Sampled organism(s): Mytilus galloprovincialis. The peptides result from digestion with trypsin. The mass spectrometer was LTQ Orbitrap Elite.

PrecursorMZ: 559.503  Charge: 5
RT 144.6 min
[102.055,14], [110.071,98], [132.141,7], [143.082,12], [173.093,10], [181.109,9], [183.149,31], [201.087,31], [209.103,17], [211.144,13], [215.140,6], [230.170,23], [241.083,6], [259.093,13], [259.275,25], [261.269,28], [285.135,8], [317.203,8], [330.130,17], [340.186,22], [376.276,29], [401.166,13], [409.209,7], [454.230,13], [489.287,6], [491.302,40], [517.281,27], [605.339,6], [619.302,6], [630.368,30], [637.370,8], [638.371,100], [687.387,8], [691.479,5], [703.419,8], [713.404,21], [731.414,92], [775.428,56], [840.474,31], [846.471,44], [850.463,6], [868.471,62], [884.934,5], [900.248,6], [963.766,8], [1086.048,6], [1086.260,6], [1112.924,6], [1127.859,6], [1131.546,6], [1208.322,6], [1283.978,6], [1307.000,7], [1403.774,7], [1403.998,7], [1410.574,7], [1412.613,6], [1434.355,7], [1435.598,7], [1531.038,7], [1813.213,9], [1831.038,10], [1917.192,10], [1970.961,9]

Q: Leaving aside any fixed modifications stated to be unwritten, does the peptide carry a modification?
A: Yes, a TMT 6/10/11-plex tag on the N-terminus and a TMT 6/10/11-plex tag on K21.

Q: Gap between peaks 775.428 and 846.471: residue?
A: Measured gap 71.043 versus residue mass 71.037: a match to alanine (A).

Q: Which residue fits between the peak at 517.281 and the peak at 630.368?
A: That is a gap of 113.087, so it matches leucine or isoleucine (L/I) (residue mass 113.084).

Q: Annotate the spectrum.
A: y1+ +K[TMT6plex] at 376.276, y2+ +D at 491.302, y3+ +F at 638.371, y4+ +H at 775.428, y5+ +A at 846.471, b1+ +[TMT6plex]-S at 317.203, b3+ +AE at 517.281, b4+ +L at 630.368, b5+ +T at 731.414, b6+ +H at 868.471, b5-H2O+ at 713.404, b6-H2O+ at 850.463, a3+ at 489.287, a5+ at 703.419, a6+ at 840.474, int AA at 143.082, int AE-CO at 173.093, int AH-CO at 181.109, int PI-CO at 183.149, int AE at 201.087, int AH at 209.103, int PI at 211.144, int LT at 215.140, int EE-H2O at 241.083, int EE at 259.093, int HF at 285.135, int AEE at 330.130, int PIE at 340.186, int AAEE at 401.166, int PIEN at 454.230, immonium E at 102.055, immonium H at 110.071, cleaved tag at 230.170

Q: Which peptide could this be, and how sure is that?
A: [TMT6plex]-SAELTHPIENIAAEEIAHFDK[TMT6plex]
Posterior probability: 0.99
Other possibilities: nothing close